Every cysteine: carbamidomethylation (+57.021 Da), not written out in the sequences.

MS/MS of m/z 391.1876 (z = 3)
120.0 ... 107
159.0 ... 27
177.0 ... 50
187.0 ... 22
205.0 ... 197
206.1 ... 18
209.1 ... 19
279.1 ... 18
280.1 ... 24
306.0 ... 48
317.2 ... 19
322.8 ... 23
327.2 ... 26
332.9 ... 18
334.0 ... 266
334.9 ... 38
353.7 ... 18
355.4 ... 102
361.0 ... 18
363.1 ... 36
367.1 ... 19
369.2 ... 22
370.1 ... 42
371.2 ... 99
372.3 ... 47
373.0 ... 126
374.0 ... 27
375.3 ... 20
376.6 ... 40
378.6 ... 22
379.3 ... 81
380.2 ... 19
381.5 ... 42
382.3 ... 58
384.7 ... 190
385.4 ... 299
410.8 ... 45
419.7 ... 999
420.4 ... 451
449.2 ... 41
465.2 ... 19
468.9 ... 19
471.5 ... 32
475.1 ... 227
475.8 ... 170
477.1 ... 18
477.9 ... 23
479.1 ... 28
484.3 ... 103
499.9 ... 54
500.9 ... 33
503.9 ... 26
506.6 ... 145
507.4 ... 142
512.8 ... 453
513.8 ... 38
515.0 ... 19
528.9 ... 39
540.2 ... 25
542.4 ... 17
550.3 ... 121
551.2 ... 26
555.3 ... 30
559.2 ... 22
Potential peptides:
1) FGEPPSGHSTR - confident, 99%
Modifications: none | Formula: C50H74N16O17 | Specificity: one end was not made by the enzyme | Order taken from the database: P5-H8, S9-R11
What each peak is: 120.0 imm. F, 177.0 a2, 205.0 b2, 306.0 a3, 334.0 b3, 363.1 y3, 371.2 y7++, 385.4 prec-H2O+++, 419.7 y8++, 475.1 y9-H2O++, 484.3 y9++, 512.8 y10++

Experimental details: Conditions of this sample: run type: standard; material: synthetic tryptic peptide pool. Fragmentation: CID; instrument: Orbitrap Fusion ETD. Fragment tolerance: 0.5 m/z. No biological sample was used; the peptides were synthesised.